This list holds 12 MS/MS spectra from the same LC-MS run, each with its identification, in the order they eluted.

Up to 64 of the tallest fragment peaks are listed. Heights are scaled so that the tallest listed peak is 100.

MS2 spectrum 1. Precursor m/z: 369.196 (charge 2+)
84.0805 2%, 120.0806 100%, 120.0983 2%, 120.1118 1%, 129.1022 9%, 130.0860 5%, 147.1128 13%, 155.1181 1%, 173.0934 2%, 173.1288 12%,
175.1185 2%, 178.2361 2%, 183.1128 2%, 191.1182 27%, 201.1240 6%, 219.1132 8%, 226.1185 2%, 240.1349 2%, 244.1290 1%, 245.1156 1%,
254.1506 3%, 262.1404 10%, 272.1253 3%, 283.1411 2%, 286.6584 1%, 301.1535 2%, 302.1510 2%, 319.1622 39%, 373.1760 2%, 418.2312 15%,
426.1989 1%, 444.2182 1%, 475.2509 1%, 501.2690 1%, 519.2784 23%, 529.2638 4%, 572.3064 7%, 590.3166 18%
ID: FATVGDK (99%)
Measured neutral mass: 736.377 Da
Peak assignments: 84.0805 -> immonium K-NH3, 120.0806 -> immonium F, 129.1022 -> y1-H2O, 130.0860 -> y1-NH3, 147.1128 -> y1, 173.0934 -> internal-AT, 173.1288 -> internal-TV-CO, 183.1128 -> internal-TV-H2O, 191.1182 -> a2, 201.1240 -> internal-TV, 219.1132 -> b2, 244.1290 -> y2-H2O, 245.1156 -> y2-NH3, 262.1404 -> y2, 272.1253 -> internal-VGD, 286.6584 -> y6-H2O(2+), 301.1535 -> y3-H2O, 302.1510 -> b3-H2O, 319.1622 -> y3, 418.2312 -> y4, 501.2690 -> y5-H2O, 519.2784 -> y5, 572.3064 -> y6-H2O, 590.3166 -> y6

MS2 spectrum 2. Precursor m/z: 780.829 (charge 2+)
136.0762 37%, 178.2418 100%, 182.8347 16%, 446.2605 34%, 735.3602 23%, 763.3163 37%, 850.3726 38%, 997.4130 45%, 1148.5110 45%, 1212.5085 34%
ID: GAGYGSAM(+15.99)DSSDIGEK (90%)
Measured neutral mass: 1559.643 Da
Peak assignments: 136.0762 -> immonium Y, 446.2605 -> y4, 735.3602 -> y7, 850.3726 -> y8, 997.4130 -> y9, 1148.5110 -> y12-CH4SO, 1212.5085 -> y12

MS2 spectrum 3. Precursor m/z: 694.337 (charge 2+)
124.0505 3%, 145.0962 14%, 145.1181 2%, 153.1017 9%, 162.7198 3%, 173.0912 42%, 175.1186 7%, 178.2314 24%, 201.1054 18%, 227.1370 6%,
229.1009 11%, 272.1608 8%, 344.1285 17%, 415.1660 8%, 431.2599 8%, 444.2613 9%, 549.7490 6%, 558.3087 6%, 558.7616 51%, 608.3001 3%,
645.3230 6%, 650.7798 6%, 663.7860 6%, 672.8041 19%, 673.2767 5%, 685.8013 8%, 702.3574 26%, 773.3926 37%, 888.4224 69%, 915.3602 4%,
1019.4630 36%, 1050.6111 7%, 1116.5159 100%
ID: TAVPMDAGSNPTAR (99%)
Measured neutral mass: 1386.659 Da
Peak assignments: 145.0962 -> a2, 173.0912 -> b2, 175.1186 -> y1, 201.1054 -> internal-PM-CO, 229.1009 -> internal-PM, 272.1608 -> b3, 344.1285 -> internal-PMD, 415.1660 -> internal-PMDA, 444.2613 -> y4, 549.7490 -> y11-H2O(2+), 558.3087 -> y5, 558.7616 -> y11(2+), 608.3001 -> y12(2+), 645.3230 -> y6, 702.3574 -> y7, 773.3926 -> y8, 888.4224 -> y9, 1019.4630 -> y10, 1116.5159 -> y11

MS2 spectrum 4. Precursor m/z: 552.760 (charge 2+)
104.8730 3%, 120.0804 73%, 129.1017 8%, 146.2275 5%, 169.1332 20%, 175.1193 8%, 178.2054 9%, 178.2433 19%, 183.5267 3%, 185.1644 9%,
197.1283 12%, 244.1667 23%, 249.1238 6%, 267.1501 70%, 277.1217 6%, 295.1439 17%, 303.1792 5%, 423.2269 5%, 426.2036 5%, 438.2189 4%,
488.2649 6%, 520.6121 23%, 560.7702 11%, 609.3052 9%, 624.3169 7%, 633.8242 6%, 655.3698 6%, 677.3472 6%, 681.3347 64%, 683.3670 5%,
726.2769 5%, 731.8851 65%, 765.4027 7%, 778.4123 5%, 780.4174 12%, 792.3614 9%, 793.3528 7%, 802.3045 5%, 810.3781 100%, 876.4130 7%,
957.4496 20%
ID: FFEGASQYR (99%)
Measured neutral mass: 1103.505 Da
Peak assignments: 120.0804 -> immonium F, 175.1193 -> y1, 249.1238 -> internal-FE-CO, 267.1501 -> a2, 277.1217 -> internal-FE, 295.1439 -> b2, 624.3169 -> y5, 681.3347 -> y6, 792.3614 -> y7-H2O, 793.3528 -> y7-NH3, 810.3781 -> y7, 957.4496 -> y8

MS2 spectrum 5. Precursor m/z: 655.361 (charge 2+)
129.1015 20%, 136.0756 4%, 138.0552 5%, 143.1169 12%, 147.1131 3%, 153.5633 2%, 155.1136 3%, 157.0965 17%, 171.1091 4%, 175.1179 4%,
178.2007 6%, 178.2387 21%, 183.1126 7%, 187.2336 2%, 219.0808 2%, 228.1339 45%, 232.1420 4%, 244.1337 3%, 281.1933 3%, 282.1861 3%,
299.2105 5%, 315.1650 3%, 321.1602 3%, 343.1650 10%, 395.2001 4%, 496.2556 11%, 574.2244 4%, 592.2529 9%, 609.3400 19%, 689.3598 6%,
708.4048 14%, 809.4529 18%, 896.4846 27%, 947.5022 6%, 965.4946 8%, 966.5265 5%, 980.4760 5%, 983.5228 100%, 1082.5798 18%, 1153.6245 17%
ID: GVAVSSTVLTYGR (99%)
Measured neutral mass: 1308.707 Da
Peak assignments: 129.1015 -> a2, 136.0756 -> immonium Y, 157.0965 -> b2, 175.1179 -> y1, 228.1339 -> b3, 232.1420 -> y2, 395.2001 -> y3, 496.2556 -> y4, 609.3400 -> y5, 708.4048 -> y6, 809.4529 -> y7, 896.4846 -> y8, 965.4946 -> y9-H2O, 983.5228 -> y9, 1082.5798 -> y10, 1153.6245 -> y11

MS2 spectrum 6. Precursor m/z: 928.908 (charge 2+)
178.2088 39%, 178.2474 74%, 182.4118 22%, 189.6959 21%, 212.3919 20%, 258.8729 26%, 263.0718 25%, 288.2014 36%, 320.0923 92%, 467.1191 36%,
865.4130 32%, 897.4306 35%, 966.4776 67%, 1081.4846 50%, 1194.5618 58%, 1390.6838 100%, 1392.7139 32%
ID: DM(+15.99)GM(+15.99)PVLDSPEYSDLR (90%)
Measured neutral mass: 1855.801 Da
Peak assignments: 263.0718 -> b2, 288.2014 -> y2, 320.0923 -> b3, 467.1191 -> b4, 1081.4846 -> y9, 1194.5618 -> y10, 1390.6838 -> y12

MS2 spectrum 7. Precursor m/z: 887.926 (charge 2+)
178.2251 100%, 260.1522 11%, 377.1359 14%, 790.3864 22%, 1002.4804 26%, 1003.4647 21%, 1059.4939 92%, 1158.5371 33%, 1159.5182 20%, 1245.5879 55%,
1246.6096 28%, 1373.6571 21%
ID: GGVSTQSVGPDYFYAAR (90%)
Measured neutral mass: 1773.837 Da
Peak assignments: 790.3864 -> y6, 1002.4804 -> y8, 1059.4939 -> y9, 1158.5371 -> y10, 1245.5879 -> y11, 1373.6571 -> y12

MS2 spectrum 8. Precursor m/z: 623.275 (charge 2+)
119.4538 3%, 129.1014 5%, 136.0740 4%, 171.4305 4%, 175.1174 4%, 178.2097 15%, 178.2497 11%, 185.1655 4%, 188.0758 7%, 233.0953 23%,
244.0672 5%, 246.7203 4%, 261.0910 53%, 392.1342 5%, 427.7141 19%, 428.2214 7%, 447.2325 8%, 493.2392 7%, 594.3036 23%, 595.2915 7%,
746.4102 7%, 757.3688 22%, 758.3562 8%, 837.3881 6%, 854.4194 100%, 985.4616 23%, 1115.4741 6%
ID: MEMPYFSNAR (99%)
Measured neutral mass: 1244.535 Da
Peak assignments: 136.0740 -> immonium Y, 175.1174 -> y1, 233.0953 -> a2, 261.0910 -> b2, 392.1342 -> b3, 427.7141 -> y7(2+), 447.2325 -> y4, 493.2392 -> y8(2+), 594.3036 -> y5, 757.3688 -> y6, 837.3881 -> y7-NH3, 854.4194 -> y7, 985.4616 -> y8

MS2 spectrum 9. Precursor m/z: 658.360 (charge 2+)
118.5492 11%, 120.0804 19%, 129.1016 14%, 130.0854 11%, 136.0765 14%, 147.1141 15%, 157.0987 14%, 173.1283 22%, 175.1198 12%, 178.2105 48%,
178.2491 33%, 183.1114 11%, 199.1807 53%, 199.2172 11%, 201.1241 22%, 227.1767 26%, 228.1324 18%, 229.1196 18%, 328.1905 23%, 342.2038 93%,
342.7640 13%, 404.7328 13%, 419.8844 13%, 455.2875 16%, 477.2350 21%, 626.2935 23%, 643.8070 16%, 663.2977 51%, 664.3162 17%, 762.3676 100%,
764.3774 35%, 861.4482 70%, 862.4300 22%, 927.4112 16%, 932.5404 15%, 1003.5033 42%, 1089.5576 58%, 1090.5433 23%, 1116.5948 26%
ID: LLDLVVADDQSK (99%)
Measured neutral mass: 1314.705 Da
Peak assignments: 129.1016 -> y1-H2O, 130.0854 -> y1-NH3, 147.1141 -> y1, 199.1807 -> a2, 201.1241 -> internal-LD-CO, 227.1767 -> b2, 229.1196 -> internal-LD, 328.1905 -> internal-DLV, 342.2038 -> b3, 455.2875 -> b4, 477.2350 -> y4, 663.2977 -> y6, 762.3676 -> y7, 861.4482 -> y8, 1089.5576 -> y10

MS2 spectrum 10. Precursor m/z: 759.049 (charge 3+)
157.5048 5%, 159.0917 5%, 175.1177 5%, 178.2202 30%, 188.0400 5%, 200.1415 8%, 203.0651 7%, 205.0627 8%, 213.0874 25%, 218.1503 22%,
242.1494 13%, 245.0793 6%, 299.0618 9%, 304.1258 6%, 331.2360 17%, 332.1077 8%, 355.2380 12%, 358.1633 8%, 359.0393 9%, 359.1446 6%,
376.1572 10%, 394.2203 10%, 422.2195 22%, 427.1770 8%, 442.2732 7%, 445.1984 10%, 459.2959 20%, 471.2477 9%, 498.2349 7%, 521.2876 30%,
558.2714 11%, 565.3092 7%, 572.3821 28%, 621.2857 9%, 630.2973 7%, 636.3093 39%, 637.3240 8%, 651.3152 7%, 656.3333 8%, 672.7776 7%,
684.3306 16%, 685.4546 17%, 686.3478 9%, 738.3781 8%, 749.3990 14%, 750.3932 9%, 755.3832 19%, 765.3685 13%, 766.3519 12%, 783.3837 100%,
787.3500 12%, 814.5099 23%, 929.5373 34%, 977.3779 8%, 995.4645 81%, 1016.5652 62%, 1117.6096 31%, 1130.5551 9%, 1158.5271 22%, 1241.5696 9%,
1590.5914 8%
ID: VANHVDFPDYTSDELLQIAK (99%)
Measured neutral mass: 2274.125 Da
Peak assignments: 200.1415 -> y2-H2O, 213.0874 -> internal-PD, 218.1503 -> y2, 242.1494 -> internal-LQ, 245.0793 -> internal-DE, 331.2360 -> y3, 355.2380 -> internal-LLQ, 358.1633 -> internal-DEL, 394.2203 -> a4, 422.2195 -> b4, 442.2732 -> y4-NH3, 445.1984 -> internal-SDEL, 459.2959 -> y4, 471.2477 -> internal-DELL, 498.2349 -> b9(2+), 521.2876 -> b5, 572.3821 -> y5, 621.2857 -> b11-H2O(2+), 630.2973 -> b11(2+), 636.3093 -> b6, 685.4546 -> y6, 738.3781 -> y13-NH3(2+), 755.3832 -> a7, 765.3685 -> b7-H2O, 766.3519 -> b7-NH3, 783.3837 -> b7, 814.5099 -> y7, 929.5373 -> y8, 995.4645 -> b9, 1016.5652 -> y9, 1117.6096 -> y10, 1158.5271 -> b10, 1241.5696 -> b11-H2O

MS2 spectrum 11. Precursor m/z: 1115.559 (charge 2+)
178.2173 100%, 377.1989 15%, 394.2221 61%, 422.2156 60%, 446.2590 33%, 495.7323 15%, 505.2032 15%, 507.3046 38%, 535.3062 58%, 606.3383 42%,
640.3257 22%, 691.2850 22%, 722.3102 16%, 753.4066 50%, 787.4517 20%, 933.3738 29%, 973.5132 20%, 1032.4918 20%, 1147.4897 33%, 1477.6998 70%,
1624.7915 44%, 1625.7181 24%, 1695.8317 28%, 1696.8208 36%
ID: IGNHIAFPDYEADELVDIAK (90%)
Measured neutral mass: 2229.103 Da
Peak assignments: 394.2221 -> a4, 422.2156 -> b4, 446.2590 -> y4, 507.3046 -> a5, 535.3062 -> b5, 606.3383 -> b6, 753.4066 -> b7, 787.4517 -> y7, 973.5132 -> y9, 1477.6998 -> y13, 1624.7915 -> y14, 1695.8317 -> y15, 1696.8208 -> y15+i

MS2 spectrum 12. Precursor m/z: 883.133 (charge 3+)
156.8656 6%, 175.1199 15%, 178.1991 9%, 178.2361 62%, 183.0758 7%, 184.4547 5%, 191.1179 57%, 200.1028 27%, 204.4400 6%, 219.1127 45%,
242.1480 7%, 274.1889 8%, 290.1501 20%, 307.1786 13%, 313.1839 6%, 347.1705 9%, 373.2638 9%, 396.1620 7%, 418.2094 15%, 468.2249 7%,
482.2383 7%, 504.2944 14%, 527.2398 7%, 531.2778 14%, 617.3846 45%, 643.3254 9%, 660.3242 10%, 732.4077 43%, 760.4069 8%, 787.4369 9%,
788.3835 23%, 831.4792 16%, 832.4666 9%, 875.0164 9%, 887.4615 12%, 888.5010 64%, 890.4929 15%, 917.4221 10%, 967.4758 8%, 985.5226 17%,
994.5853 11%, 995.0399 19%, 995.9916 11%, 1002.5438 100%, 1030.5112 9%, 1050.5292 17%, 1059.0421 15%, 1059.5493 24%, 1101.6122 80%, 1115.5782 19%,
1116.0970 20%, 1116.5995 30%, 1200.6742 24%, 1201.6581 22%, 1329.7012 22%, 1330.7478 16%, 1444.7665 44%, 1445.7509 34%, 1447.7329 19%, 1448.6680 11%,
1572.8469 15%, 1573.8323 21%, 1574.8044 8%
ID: AFAQLEGASSLKDEVVNGVDLMVVR (99%)
Measured neutral mass: 2646.377 Da
Peak assignments: 175.1199 -> y1, 191.1179 -> a2, 200.1028 -> internal-AQ, 219.1127 -> b2, 274.1889 -> y2, 290.1501 -> b3, 347.1705 -> internal-FAQ, 418.2094 -> b4, 504.2944 -> y4, 617.3846 -> y5, 660.3242 -> b6, 732.4077 -> y6, 788.3835 -> b8, 831.4792 -> y7, 888.5010 -> y8, 985.5226 -> y9-NH3, 1002.5438 -> y9, 1050.5292 -> y20-NH3(2+), 1059.0421 -> y20(2+), 1059.5493 -> y20(2+)+i, 1101.6122 -> y10, 1115.5782 -> y21(2+), 1200.6742 -> y11, 1329.7012 -> y12, 1444.7665 -> y13, 1447.7329 -> b14, 1572.8469 -> y14

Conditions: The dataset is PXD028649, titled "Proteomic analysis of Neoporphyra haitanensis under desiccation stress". The origin of the sample is Pyropia haitanensis. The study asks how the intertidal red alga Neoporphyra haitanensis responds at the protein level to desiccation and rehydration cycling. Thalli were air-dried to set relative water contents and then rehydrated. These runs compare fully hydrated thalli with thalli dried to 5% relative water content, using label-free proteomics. Recorded for this sample: material: thalli; treatment: hydrated (control). The digesting enzyme was trypsin. Acquisition details: instrument Orbitrap Fusion Lumos, fragmentation HCD.